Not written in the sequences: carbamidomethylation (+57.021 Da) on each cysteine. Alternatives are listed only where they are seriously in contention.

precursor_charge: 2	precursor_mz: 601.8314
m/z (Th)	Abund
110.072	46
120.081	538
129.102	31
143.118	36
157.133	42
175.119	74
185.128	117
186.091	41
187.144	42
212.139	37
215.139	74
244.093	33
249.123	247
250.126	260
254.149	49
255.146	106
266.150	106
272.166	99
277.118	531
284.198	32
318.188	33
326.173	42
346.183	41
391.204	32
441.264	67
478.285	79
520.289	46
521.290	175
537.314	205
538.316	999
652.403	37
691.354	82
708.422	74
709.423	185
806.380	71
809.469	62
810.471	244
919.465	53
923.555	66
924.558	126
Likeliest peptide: IAVLN[Deamidated]GVSCLR
P(correct): 70%
Could also be: none in contention
Observed mass: 1201.648 Da
Identified fragments: {"175.12": "y1", "691.35": "y6", "346.18": "y6 2+", "806.38": "y7", "919.47": "y8", "185.13": "b2", "284.20": "b3", "157.13": "a2"}

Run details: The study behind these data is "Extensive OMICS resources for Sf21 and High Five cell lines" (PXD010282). The study's record names Spodoptera frugiperda and Trichoplusia ni. Experimental condition: strain: Sf21; material: cells; extract: tryptic peptides, high pH reversed-phase prefractionated; method: MaxQuant Andromeda peak list, HCD FTMS. The digestion used trypsin. Processing: isotope clusters collapsed and converted to charge 1; other peaks left as measured.